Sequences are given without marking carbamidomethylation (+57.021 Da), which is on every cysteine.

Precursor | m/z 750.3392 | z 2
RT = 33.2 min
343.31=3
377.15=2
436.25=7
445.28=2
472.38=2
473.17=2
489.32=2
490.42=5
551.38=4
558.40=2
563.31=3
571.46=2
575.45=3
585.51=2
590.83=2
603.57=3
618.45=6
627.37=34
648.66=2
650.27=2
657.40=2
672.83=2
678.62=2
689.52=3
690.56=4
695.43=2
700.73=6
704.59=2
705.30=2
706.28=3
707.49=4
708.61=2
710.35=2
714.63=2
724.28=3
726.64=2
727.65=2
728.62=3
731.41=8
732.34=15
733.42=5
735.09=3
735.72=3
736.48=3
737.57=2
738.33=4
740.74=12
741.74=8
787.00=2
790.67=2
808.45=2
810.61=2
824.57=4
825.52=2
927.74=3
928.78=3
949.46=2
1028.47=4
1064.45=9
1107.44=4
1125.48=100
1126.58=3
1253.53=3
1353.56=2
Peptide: VFKPSMCVDCEK
Match confidence: 0.99
Competing matches: n/a
Modifications: only the fixed ones
Formula: C63H102N16O20S3
Calculated monoisotopic mass: 1498.6618 Da
Mass error: +1.3 ppm
Matched intensity: 52%
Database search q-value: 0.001
From protein: Uncharacterized protein YDL144C (YDL144C, Q07589)
Protein positions: 285-296
Species: Saccharomyces cerevisiae
Measured neutral mass: 1498.664 Da
Peak assignments: 436.25: y3; 551.38: y4; 1028.47: y8; 1125.48: y9; 563.31: y9++; 1253.53: y10; 627.37: y10++; 472.38: b4; 690.56: b6; 949.46: b8; 1064.45: b9; 1107.44: y9-H2O; 1126.58: y9 13C

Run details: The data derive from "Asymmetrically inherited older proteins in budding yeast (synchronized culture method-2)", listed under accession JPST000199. The analysed material came from Saccharomyces cerevisiae. The study seeks yeast proteins whose older copies are preferentially retained by mother cells at division, which may contribute to replicative aging. Virgin G1 cells were grown through one synchronized cycle while newly synthesized proteins were labelled with stable-isotope amino acids; mother and daughter cells were then separated and their proteomes analysed in three datasets, each fractionated. Conditions of this sample: run type: fraction series; material: daughter cells; time: one synchronized cell cycle from virgin G1 cells; fraction: 12. The sample was digested using trypsin. The instrument used was LTQ Orbitrap. MS2 resolution: low (0.5 m/z tolerance).